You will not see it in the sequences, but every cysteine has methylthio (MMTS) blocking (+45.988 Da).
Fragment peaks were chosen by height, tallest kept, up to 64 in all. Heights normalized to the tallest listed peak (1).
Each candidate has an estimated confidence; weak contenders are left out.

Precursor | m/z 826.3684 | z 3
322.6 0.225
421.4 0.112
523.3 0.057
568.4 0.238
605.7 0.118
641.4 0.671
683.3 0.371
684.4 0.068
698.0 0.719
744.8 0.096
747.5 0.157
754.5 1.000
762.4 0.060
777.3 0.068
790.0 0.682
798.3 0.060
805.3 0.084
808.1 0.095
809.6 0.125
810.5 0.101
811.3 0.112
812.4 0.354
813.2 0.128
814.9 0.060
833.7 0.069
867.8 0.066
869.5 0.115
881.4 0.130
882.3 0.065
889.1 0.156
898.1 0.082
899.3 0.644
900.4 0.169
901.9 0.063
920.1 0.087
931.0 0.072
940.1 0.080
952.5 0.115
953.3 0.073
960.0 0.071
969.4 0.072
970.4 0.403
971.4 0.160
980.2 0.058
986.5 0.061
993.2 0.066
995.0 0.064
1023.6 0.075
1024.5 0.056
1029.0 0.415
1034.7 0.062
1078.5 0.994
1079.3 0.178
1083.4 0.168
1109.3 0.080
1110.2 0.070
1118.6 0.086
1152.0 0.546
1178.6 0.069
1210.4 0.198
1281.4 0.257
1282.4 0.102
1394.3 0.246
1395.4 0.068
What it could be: {"LQCCPTSDGAAAAILASEDFVFR": "near certain"}
PTMs: only the fixed ones
Chemical formula: C105H165N27O34S4
Matched intensity: 75%
Bond coverage: 13 of 22
Protein: Sterol carrier protein 2 (BEMITA_LOCUS4304, A0A9P0F0X0)
Protein positions: 214-236
Protein's organism: Bemisia tabaci
Peak identities: 568.4 y4 | 605.7 b12(2+) | 641.4 b13(2+) | 683.3 y5 | 684.4 y5+i | 698.0 b14(2+) | 754.5 b15(2+) | 790.0 b16(2+) | 808.1 b7-NH3 | 812.4 y6 | 813.2 y6+i | 881.4 y7-H2O | 889.1 b18-H2O(2+) | 898.1 b18(2+) | 899.3 y7 | 900.4 y7+i | 952.5 y8-H2O | 953.3 y8-H2O+i | 969.4 y19(2+) | 970.4 y8 | 971.4 y8+i | 980.2 b9-NH3 | 1029.0 b20(2+) | 1078.5 b21(2+) | 1083.4 y9 | 1118.6 y21(2+) | 1152.0 b22(2+) | 1178.6 y10-H2O | 1210.4 b12 | 1281.4 b13 | 1282.4 b13+i

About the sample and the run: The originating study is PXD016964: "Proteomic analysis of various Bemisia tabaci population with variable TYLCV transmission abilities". The sample was taken from Bemisia tabaci. Whole-body proteomes of nine laboratory-reared whitefly populations from two cryptic species (MEAM1 and MED) differing in their ability to transmit Tomato yellow leaf curl virus were compared. The aim was to find insect and bacterial symbiont proteins associated with efficient virus transmission, with three biological and three technical replicates per population. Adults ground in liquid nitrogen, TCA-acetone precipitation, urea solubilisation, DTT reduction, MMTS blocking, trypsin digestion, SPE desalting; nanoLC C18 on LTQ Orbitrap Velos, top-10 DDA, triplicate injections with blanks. The sample: material: whole adult insects; medium: cotton seedlings. The proteins were cleaved with trypsin. Mass spectrometer used: LTQ Orbitrap Velos. Fragment m/z values are accurate only to about 0.5.